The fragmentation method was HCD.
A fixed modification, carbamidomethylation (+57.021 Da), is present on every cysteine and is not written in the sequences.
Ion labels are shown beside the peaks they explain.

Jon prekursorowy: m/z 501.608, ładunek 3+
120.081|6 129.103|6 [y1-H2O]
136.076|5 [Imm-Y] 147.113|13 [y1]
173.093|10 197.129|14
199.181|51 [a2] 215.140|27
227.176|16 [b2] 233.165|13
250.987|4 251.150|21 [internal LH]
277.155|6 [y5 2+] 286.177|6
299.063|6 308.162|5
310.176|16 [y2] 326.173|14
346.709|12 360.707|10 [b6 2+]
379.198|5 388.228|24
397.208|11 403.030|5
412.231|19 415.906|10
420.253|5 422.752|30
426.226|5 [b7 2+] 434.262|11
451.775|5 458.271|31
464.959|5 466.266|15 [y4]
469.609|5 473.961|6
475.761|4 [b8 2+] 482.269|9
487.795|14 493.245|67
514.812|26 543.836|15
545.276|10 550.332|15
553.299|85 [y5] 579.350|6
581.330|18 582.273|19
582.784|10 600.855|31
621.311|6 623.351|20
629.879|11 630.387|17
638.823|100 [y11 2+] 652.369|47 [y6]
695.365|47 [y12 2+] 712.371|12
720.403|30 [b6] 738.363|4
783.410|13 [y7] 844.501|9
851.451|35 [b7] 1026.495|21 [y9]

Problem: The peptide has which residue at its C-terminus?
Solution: Lysine [K].

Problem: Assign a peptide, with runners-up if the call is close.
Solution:
  LLLHNEMVSGVYK	almost certain, 99%